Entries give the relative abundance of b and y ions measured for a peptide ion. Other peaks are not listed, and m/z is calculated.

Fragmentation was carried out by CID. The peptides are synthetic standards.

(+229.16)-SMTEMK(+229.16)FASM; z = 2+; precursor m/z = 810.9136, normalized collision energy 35
317.2022 11 (b1)
448.2427 10 (b2)
549.2904 9 (b3)
583.8193 60 (b6(2+))
587.2959 1 (y8(2+))
657.3535 69 (b7(2+))
678.3330 57 (b4)
692.8721 100 (b8(2+))
736.3881 73 (b9(2+))
943.4943 27 (y6)
1072.5369 12 (y7)
1166.6313 3 (b6)
1173.5845 20 (y8)
1304.6250 13 (y9)
1313.6998 2 (b7)

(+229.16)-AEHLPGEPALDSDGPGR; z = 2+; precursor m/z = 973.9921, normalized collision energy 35
301.2073 2 (b1)
386.2146 57 (y4)
430.2499 18 (b2)
557.2622 2 (y11(2+))
566.3034 5 (b9(2+))
567.3088 48 (b3)
585.7729 7 (y12(2+))
588.2736 32 (y6)
680.3929 68 (b4)
703.3005 2 (y7)
816.3846 5 (y8)
834.4671 2 (b6)
887.4218 2 (y9)
963.5097 11 (b7)
984.4745 23 (y10)
1113.5171 2 (y11)
1170.5386 5 (y12)
1267.5913 100 (y13)
1359.7106 25 (b11)
1380.6754 9 (y14)
1517.7343 9 (y15)
1561.7695 43 (b13)

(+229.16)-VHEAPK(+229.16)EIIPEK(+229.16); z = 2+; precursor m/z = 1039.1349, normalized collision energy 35
329.2386 8 (b1)
376.2757 19 (y1)
466.2975 10 (b2)
505.3183 3 (y2)
595.3401 41 (b3)
602.3711 100 (y3)
625.3689 6 (b7(2+))
666.3773 29 (b4)
681.9109 16 (b8(2+))
706.4499 12 (y8(2+))
715.4551 21 (y4)
738.4529 13 (b9(2+))
741.9684 20 (y9(2+))
786.9793 5 (b10(2+))
806.4897 11 (y10(2+))
828.5392 9 (y5)
851.5006 8 (b11(2+))
875.0192 77 (y11(2+))
957.5818 8 (y6)
1120.6879 4 (b6)
1249.7305 19 (b7)
1314.8397 3 (y7)
1362.8146 27 (b8)
1411.8925 46 (y8)
1475.8987 71 (b9)
1482.9296 33 (y9)
1611.9722 4 (y10)
1701.9940 7 (b11)
1749.0311 10 (y11)

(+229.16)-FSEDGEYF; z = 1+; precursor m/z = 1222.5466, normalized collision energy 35
377.2386 5 (b1)
464.2707 5 (b2)
593.3132 13 (b3)
708.3402 100 (b4)
765.3616 12 (b5)
894.4042 81 (b6)
1057.4675 71 (b7)

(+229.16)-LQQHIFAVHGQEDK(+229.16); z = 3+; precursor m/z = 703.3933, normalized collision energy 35
343.2543 4 (b1)
368.7188 25 (b4(2+))
376.2757 30 (y1)
403.2163 1 (y5(2+))
425.2608 28 (b5(2+))
471.7458 40 (y6(2+))
491.3027 15 (y2)
498.7950 24 (b6(2+))
521.2800 12 (y7(2+))
534.3136 100 (b7(2+))
556.7985 8 (y8(2+))
583.8478 40 (b8(2+))
599.3714 11 (b3)
620.3453 20 (y3)
630.3327 14 (y9(2+))
652.3773 58 (b9(2+))
680.8880 33 (b10(2+))
686.8748 9 (y10(2+))
736.4304 16 (b4)
744.9173 24 (b11(2+))
748.4039 19 (y4)
755.4042 4 (y11(2+))
805.4253 98 (y5)
809.4386 20 (b12(2+))
819.4335 3 (y12(2+))
849.5144 15 (b5)
866.9520 18 (b13(2+))
883.4628 2 (y13(2+))
942.4843 41 (y6)
996.5828 19 (b6)
1041.5526 8 (y7)
1067.6199 12 (b7)
1112.5897 5 (y8)
1166.6884 42 (b8)
1259.6582 4 (y9)

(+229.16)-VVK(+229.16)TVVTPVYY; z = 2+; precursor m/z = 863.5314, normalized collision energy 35
329.2386 2 (b1)
345.1445 7 (y2)
428.3070 2 (b2)
444.2129 4 (y3)
493.3441 13 (b5(2+))
541.2657 15 (y4)
542.8784 31 (b6(2+))
593.4022 65 (b7(2+))
642.3134 12 (y5)
691.4628 100 (b9(2+))
772.9944 86 (b10(2+))
785.5649 4 (b3)
840.4502 1 (y7)
886.6126 2 (b4)
985.6810 8 (b5)
1084.7494 24 (b6)
1185.7971 40 (b7)
1298.7557 2 (y9)
1381.9183 3 (b9)
1397.8242 2 (y10)

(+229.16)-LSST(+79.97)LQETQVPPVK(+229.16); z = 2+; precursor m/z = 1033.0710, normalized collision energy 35
343.2543 3 (b1)
376.2757 10 (y1)
430.2863 3 (b2)
475.3441 1 (y2)
517.3184 1 (b3)
572.3969 6 (y3)
669.4497 100 (y4)
698.3323 3 (b4)
768.5181 10 (y5)
811.4164 4 (b5)
861.9474 3 (y13(2+))
896.5767 1 (y6)
939.4750 15 (b6)
997.6243 12 (y7)
1068.5176 6 (b7)
1126.6670 6 (y8)
1254.7255 8 (y9)
1297.6238 5 (b9)
1367.8096 10 (y10)
1396.6923 44 (b10)
1689.8662 3 (b13)

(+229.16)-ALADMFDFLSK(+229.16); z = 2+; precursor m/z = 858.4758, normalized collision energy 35
301.2073 13 (b1)
376.2757 13 (y1)
414.2914 15 (b2)
463.3078 18 (y2)
485.3285 12 (b3)
558.8017 2 (y7(2+))
576.3918 8 (y3)
600.3555 96 (b4)
708.3757 3 (y10(2+))
723.4603 100 (y4)
731.3959 17 (b5)
838.4872 21 (y5)
878.4644 12 (b6)
985.5556 19 (y6)
993.4913 61 (b7)
1116.5961 78 (y7)
1140.5597 10 (b8)
1231.6230 15 (y8)
1253.6438 11 (b9)
1302.6602 13 (y9)
1340.6758 4 (b10)
1415.7443 9 (y10)

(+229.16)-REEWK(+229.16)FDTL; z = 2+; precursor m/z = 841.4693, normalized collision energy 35
386.2713 3 (b1)
515.3139 3 (b2)
594.3505 5 (b5(2+))
644.3565 7 (b3)
667.8847 6 (b6(2+))
725.3982 100 (b7(2+))
775.9220 8 (b8(2+))
1038.5822 7 (y6)
1167.6248 2 (y7)
1296.6674 3 (y8)

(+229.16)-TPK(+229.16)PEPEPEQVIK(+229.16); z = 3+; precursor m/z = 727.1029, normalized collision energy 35
331.2179 20 (b1)
376.2757 29 (y1)
393.2679 13 (b3(2+))
428.2707 1 (b2)
441.7943 2 (b4(2+))
471.7947 10 (y6(2+))
489.3598 43 (y2)
506.3156 86 (b5(2+))
554.8420 6 (b6(2+))
584.8424 11 (y8(2+))
588.4282 26 (y3)
619.3633 100 (b7(2+))
667.8896 5 (b8(2+))
697.8901 2 (y10(2+))
716.4868 15 (y4)
732.4109 9 (b9(2+))
785.5286 12 (b3)
796.4402 31 (b10(2+))
845.5294 30 (y5)
876.5190 5 (y11(2+))
902.5165 10 (b12(2+))
925.0454 97 (y12(2+))
942.5822 81 (y6)
1011.6239 75 (b5)
1071.6248 2 (y7)
1168.6775 45 (y8)
1237.7192 16 (b7)
1394.7728 14 (y10)

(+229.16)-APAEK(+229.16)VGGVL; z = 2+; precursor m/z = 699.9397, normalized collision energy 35
231.1703 2 (y2)
301.2073 39 (b1)
469.2972 3 (b3)
478.3025 16 (b5(2+))
527.8367 29 (b6(2+))
549.8397 12 (y9(2+))
556.3474 20 (b7(2+))
584.8582 50 (b8(2+))
598.3398 12 (b4)
634.3923 100 (b9(2+))
801.5396 15 (y6)
930.5822 6 (y7)
955.5977 2 (b5)
1001.6193 3 (y8)
1098.6720 100 (y9)
1111.6876 2 (b7)
1168.7090 1 (b8)